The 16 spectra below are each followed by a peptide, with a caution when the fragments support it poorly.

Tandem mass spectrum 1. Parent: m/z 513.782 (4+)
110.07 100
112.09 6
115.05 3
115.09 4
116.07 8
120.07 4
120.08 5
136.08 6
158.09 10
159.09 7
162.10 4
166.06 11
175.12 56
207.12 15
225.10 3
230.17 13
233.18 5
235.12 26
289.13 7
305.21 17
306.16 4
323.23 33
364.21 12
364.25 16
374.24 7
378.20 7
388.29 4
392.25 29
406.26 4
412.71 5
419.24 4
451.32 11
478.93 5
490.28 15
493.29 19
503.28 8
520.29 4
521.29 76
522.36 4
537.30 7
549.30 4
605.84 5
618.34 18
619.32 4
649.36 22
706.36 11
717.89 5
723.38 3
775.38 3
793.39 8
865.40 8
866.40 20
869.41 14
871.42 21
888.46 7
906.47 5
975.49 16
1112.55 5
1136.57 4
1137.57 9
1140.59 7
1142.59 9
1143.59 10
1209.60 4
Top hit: (tmtpro)-TLTVQYRMHQAIMR (95%)
Ions assigned: 110.07 -> imm(H), 112.09 -> imm(R-NH3), 136.08 -> imm(Y), 158.09 -> y1-NH3+, 175.12 -> y1+, 289.13 -> y2-NH3+, 305.21 -> whole tag, 306.16 -> y2+, 378.20 -> y6++, 406.26 -> b1+, 419.24 -> y3+, 478.93 -> b9+++, 490.28 -> y4+, 618.34 -> y5+, 649.36 -> b8++, 717.89 -> b9++, 869.41 -> y7-NH3+

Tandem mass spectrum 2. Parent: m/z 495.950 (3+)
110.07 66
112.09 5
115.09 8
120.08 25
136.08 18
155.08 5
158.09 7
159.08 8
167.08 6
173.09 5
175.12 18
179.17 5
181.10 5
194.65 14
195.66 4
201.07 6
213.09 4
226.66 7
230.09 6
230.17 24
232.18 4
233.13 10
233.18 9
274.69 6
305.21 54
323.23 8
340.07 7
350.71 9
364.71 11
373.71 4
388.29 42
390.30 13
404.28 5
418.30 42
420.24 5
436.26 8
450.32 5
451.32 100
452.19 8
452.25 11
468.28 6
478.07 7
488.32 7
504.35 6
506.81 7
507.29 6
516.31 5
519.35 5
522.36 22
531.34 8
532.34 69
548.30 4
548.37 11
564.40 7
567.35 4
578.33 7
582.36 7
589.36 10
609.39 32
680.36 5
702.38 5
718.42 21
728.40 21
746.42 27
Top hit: no confident match

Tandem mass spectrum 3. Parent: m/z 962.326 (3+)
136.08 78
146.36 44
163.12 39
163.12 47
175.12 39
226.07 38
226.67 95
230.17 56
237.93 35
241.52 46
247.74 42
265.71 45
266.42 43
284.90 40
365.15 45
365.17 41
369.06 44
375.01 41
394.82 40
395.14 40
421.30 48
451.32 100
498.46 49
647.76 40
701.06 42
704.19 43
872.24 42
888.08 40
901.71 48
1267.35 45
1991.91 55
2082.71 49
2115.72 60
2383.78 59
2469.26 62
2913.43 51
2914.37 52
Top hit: unidentified

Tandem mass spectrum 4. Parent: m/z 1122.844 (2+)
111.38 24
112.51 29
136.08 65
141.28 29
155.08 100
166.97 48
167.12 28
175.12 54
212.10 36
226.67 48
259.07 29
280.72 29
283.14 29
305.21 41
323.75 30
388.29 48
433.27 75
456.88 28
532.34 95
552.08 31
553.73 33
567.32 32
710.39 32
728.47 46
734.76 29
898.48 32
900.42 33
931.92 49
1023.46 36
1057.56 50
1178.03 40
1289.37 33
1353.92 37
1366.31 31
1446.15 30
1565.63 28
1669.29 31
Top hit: no reliable match

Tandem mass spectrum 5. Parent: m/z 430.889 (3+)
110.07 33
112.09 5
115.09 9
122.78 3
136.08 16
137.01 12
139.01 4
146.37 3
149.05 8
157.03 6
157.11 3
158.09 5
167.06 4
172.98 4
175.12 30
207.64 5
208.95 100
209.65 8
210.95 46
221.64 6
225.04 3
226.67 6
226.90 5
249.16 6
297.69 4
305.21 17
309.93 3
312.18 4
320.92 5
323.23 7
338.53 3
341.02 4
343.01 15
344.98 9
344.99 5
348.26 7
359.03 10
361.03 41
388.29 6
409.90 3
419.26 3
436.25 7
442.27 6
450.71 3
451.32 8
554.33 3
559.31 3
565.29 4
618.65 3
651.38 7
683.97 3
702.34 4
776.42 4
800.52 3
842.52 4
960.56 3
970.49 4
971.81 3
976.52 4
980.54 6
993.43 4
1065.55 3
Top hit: no confident match

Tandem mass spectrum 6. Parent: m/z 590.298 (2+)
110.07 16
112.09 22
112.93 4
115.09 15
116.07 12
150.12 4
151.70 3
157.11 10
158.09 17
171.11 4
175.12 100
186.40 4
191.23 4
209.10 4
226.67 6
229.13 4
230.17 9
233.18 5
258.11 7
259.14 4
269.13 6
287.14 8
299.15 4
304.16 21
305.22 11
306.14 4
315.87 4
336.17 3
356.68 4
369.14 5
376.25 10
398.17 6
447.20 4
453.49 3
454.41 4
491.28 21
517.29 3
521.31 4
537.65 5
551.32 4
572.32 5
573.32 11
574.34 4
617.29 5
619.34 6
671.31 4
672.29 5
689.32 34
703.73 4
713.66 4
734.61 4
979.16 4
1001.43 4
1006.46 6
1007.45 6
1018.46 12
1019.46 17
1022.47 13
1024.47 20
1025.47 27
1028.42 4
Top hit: (tmtpro)-ADQQEER (50%)
Ions assigned: 112.09 -> imm(R-NH3), 157.11 -> y1-H2O+, 158.09 -> y1-NH3+, 175.12 -> y1+, 287.14 -> y2-NH3+, 304.16 -> y2+, 305.22 -> whole tag, 376.25 -> b1+, 491.28 -> b2+, 619.34 -> b3+, 671.31 -> y5-H2O+, 672.29 -> y5-NH3+, 689.32 -> y5+

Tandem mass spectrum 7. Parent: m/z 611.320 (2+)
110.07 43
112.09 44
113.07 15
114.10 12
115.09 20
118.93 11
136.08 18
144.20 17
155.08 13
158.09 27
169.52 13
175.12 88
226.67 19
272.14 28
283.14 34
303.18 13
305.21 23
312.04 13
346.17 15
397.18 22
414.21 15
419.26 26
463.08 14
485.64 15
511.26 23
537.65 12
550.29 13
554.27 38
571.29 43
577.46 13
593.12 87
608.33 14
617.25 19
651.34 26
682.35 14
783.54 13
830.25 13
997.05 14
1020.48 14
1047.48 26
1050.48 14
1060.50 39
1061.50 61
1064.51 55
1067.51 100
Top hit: (tmtpro)-NMTPGQNR (35%)
Ions assigned: 112.09 -> imm(R-NH3), 158.09 -> y1-NH3+, 175.12 -> y1+, 272.14 -> y2-NH3+, 283.14 -> int PGQ, 305.21 -> whole tag, 397.18 -> int PGQN, 419.26 -> b1+, 550.29 -> b2+, 554.27 -> y5-NH3+, 571.29 -> y5+, 651.34 -> b3+

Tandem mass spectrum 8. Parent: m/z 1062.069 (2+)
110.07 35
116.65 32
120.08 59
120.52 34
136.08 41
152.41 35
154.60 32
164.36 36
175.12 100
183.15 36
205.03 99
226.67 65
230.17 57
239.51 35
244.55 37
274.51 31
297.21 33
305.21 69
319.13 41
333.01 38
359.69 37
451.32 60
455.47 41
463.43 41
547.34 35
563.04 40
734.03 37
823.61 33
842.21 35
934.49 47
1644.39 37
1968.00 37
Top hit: no reliable match

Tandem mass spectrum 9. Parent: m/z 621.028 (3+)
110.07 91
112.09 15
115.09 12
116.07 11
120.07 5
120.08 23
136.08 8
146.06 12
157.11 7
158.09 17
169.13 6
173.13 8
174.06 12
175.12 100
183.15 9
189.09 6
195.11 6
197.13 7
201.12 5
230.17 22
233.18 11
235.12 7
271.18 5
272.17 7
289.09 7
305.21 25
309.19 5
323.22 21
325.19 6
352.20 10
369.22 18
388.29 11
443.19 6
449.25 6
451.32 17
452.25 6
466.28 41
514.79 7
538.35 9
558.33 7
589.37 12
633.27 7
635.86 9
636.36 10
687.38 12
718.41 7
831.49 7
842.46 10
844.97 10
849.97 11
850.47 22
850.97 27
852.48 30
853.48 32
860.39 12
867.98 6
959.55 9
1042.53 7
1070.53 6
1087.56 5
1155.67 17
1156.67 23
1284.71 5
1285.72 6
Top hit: (ac)-MDTSRVQPIK(tmtpro)LAR (50%)
Ions assigned: 112.09 -> imm(R-NH3), 146.06 -> a1+, 157.11 -> y1-H2O+, 158.09 -> y1-NH3+, 174.06 -> b1+, 175.12 -> y1+, 289.09 -> b2+, 305.21 -> whole tag, 633.27 -> b5+, 860.39 -> b7+, 1042.53 -> a9+, 1070.53 -> b9+

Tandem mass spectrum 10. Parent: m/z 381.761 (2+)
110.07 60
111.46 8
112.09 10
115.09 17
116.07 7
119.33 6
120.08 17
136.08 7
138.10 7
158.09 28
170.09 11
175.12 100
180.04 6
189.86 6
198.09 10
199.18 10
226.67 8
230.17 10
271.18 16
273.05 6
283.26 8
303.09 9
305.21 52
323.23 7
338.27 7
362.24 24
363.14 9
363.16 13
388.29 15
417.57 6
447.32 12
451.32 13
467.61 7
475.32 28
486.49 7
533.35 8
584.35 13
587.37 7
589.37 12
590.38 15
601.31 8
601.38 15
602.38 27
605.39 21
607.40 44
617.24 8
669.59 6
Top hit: not identified

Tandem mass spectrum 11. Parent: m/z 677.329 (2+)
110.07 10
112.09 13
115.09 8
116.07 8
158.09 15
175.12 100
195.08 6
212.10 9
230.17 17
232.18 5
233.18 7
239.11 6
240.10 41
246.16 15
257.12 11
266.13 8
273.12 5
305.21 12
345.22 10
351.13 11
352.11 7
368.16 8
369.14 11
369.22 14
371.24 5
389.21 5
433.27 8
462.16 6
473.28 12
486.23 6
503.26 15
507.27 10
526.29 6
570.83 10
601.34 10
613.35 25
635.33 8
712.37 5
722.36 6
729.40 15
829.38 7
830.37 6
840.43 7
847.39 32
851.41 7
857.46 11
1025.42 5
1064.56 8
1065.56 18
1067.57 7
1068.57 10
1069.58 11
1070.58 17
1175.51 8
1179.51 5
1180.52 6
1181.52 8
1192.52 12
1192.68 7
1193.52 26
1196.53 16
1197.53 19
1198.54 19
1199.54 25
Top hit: unknown

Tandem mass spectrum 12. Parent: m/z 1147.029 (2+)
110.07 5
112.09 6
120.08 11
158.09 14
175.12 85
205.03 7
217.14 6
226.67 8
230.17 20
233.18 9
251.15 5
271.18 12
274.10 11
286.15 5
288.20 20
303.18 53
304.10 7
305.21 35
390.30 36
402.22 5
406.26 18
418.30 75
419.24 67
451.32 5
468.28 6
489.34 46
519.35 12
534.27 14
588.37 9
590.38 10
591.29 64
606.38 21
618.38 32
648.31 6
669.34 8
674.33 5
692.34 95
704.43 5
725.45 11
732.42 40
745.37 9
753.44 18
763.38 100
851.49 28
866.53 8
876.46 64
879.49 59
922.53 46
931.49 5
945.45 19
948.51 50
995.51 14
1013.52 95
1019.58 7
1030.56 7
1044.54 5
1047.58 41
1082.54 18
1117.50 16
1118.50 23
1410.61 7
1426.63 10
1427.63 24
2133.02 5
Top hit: none found

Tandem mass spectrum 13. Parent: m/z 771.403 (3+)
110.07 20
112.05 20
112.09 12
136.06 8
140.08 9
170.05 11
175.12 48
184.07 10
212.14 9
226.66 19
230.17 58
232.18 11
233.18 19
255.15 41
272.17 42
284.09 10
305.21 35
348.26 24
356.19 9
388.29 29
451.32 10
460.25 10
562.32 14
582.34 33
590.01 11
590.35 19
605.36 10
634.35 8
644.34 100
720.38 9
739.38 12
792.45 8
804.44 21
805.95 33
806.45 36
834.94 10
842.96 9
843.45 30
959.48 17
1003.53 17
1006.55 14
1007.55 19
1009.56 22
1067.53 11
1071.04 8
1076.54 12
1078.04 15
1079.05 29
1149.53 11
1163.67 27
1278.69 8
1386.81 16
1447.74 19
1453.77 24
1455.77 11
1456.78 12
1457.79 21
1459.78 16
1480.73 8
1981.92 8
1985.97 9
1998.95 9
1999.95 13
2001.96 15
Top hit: unidentified

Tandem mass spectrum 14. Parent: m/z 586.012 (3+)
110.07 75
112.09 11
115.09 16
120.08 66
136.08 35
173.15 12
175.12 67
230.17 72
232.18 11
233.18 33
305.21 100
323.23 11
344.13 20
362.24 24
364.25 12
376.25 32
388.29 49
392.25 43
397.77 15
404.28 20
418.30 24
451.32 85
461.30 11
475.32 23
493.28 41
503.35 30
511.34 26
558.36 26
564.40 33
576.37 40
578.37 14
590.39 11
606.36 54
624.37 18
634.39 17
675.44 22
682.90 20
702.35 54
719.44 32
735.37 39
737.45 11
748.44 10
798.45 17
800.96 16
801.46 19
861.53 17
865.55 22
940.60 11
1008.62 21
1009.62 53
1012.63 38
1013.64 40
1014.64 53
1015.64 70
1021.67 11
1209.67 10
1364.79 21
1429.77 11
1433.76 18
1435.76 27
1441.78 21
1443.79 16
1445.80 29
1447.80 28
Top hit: (tmtpro)-SPMDLSTIK(tmtpro)R (30%)
Ions assigned: 112.09 -> imm(R-NH3), 175.12 -> y1+, 305.21 -> whole tag, 364.25 -> a1+, 392.25 -> b1+, 461.30 -> a2+, 511.34 -> y6++, 590.39 -> y2-NH3+, 682.90 -> y9++, 735.37 -> b4+, 1021.67 -> y6+, 1364.79 -> y9+

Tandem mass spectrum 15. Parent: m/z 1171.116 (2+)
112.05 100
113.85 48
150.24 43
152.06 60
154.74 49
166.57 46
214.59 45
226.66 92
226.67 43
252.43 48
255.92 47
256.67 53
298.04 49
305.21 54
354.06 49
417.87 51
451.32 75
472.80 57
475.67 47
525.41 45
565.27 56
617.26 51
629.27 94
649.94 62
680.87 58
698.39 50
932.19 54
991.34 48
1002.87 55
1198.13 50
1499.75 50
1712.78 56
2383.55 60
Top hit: no confident match

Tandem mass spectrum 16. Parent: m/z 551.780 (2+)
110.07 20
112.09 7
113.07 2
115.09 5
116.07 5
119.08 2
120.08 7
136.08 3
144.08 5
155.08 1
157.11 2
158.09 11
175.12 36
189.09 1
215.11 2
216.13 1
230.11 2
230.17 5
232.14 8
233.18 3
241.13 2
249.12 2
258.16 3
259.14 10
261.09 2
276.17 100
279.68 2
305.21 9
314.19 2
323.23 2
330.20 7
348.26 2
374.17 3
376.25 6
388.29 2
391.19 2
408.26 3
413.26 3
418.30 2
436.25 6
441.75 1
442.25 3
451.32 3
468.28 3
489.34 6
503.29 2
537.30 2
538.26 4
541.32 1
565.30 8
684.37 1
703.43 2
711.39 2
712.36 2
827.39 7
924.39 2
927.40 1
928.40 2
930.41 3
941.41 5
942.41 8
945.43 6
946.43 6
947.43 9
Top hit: none found

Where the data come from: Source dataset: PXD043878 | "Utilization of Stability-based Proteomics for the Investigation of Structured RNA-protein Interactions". Sample source (organism): Homo sapiens. Experimental condition: strain: LNCaP; material: nuclear lysate. Proteins were cut into peptides with trypsin. Precursors were fragmented using HCD; instrument: Orbitrap Exploris 480.